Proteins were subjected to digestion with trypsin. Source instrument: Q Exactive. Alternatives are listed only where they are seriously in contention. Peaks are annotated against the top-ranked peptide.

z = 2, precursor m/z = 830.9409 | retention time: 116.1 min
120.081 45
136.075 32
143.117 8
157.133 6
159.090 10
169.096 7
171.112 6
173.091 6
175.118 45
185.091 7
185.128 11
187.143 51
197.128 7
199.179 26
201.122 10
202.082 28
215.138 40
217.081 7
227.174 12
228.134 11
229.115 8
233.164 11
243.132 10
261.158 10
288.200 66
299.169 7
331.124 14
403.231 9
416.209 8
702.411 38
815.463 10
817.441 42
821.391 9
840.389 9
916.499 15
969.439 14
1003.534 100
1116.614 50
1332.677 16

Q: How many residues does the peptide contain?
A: It contains 15 residues.

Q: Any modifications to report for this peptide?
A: No, none to report.

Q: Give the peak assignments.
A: 175.118 is y1 | 288.200 is y2 | 403.231 is y3 | 702.411 is y6 | 817.441 is y7 | 916.499 is y8 | 1003.534 is y9 | 1116.614 is y10 | 1332.677 is y12 | 215.138 is b2 | 416.209 is b4 | 197.128 is b2-H2O | 187.143 is a2 | 201.122 is IS internal | 202.082 is NS internal | 217.081 is SE internal | 228.134 is LN internal | 229.115 is LD internal | 243.132 is EI internal | 331.124 is NSE internal

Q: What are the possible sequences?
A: TLNSEISVDSVLDIR, firm

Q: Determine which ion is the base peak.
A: Identity of m/z 1003.534: y9 - the last 9 residues (SVDSVLDIR), charge 1+.